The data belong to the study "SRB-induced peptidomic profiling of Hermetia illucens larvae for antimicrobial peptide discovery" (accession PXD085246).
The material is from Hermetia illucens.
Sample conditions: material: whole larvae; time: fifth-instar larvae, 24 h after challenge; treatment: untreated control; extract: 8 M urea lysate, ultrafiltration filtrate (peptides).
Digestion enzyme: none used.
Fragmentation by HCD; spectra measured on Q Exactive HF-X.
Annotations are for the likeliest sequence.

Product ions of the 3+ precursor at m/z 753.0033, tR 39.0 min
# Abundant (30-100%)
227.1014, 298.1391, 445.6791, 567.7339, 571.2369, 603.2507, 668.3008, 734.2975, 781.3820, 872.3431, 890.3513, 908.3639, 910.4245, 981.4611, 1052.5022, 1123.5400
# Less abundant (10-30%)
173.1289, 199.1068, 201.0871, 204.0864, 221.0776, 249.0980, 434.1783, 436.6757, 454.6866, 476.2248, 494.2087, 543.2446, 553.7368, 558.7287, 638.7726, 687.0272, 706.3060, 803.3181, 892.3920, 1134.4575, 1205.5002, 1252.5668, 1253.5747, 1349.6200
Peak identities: 221.0776 y2 | 668.3008 y6 | 781.3820 y7 | 910.4245 y8 | 981.4611 y9 | 1052.5022 y10 | 1123.5400 y11 | 1252.5668 y12 | 1349.6200 y13 | 249.0980 b2 | 434.1783 b4 | 571.2369 b5 | 734.2975 b6 | 908.3639 b8 | 454.6866 b8(2+) | 1134.4575 b10 | 567.7339 b10(2+) | 1205.5002 b11 | 603.2507 b11(2+) | 638.7726 b12(2+) | 803.3181 b7-H2O | 890.3513 b8-H2O | 445.6791 b8-H2O(2+) | 494.2087 b9-H2O(2+) | 558.7287 b10-H2O(2+) | 543.2446 a5 | 706.3060 a6 | 199.1068 internal PE-CO | 201.0871 internal EA | 227.1014 internal PE | 298.1391 internal PEA | 1253.5747 y12 isotope
Peptide: [-17.0265]-QHGQHYSSPEAAAEIRSFGSD, secure, 99%
Mods: cyclisation to pyroglutamate on the N-terminus
Formula: C96H137N29O35
Calculated monoisotopic mass: 2255.9832 Da
Precursor error: +2.2 ppm
Share of listed intensity explained: 89%
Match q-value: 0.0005
Measured neutral mass: 2255.988 Da
Order not fixed by the main ion series: Q1-H2, G3-Q4, R16-G19, S20-D21